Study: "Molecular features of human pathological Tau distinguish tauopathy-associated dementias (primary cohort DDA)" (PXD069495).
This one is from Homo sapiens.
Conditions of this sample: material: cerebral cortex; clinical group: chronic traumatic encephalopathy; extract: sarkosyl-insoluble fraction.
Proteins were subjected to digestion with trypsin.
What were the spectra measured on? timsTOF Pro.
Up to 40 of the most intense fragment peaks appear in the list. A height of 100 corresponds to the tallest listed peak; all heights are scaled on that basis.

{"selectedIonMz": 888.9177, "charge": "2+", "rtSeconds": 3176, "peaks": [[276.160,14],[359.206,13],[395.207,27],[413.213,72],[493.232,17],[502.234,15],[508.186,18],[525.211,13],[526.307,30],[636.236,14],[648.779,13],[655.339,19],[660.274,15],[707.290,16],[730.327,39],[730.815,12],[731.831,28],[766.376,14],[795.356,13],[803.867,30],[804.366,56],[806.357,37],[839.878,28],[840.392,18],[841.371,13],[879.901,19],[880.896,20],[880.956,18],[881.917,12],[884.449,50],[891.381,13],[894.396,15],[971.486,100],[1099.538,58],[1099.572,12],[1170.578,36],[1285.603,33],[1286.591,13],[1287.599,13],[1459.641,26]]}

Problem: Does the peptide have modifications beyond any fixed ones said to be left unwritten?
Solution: Yes, this peptide has propionamide on C4.

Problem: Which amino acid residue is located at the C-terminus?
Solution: That is lysine (K).

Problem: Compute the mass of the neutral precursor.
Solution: 1775.821 Da = 2 × (m/z − 1.00728).

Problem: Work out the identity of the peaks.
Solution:
mz,ion
276.160,y(2)
395.207,y(3)-H2O
413.213,y(3)
508.186,int. AFC(pam)D
526.307,y(4)
655.339,y(5)
660.274,b(6)-H2O
730.327,y(12)++
766.376,y(6)-NH3
795.356,y(13)-NH3++
803.867,y(13)++
804.366,y(13)++ iso1
806.357,b(7)
879.901,p-H2O++
884.449,y(7)
971.486,y(8)
1099.538,y(9)
1170.578,y(10)
1285.603,y(11)
1459.641,y(12)

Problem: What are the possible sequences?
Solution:
1) VAFC(pam)DAQSTQEIHEK (99%)

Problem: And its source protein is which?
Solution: C-terminal-binding protein 1 (CTBP1, Q13363), residues 51 to 65; it is shared, with other genes numbering 1.

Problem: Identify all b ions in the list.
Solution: b7.